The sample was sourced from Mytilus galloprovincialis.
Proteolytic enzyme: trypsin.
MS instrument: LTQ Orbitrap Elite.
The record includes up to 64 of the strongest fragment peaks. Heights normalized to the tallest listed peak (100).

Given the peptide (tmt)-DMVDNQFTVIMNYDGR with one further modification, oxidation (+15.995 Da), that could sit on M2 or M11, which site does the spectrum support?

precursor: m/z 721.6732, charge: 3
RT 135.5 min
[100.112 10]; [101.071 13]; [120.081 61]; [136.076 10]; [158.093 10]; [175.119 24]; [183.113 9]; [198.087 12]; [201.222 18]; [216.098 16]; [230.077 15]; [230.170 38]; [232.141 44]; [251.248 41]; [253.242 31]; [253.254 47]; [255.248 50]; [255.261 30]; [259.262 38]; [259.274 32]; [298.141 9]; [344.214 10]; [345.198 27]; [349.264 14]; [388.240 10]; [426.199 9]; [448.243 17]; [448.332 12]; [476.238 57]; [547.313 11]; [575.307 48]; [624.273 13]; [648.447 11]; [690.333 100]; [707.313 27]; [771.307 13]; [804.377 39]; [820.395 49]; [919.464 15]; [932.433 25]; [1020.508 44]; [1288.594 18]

The residue carrying it is M11: (tmt)-DMVDNQFTVIM(ox)NYDGR. Compatible with b2 at 476.238, b3 at 575.307 and b4 at 690.333: M11. Not compatible: M2.

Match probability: 0.99
Assignments:
- Q immonium, 101.07
- F immonium, 120.08
- Y immonium, 136.08
- y1-NH3, 158.09
- y1, 175.12
- DN internal, 230.08
- cleaved tag, 230.17
- y2, 232.14
- b1, 345.20
- a2, 448.24
- b2, 476.24
- a3, 547.31
- b3, 575.31
- y5, 624.27
- b4, 690.33
- y6-CH4SO, 707.31
- y6, 771.31
- b5, 804.38
- y7-CH4SO, 820.40
- y8-CH4SO, 919.46
- b6, 932.43
- y9-CH4SO, 1020.51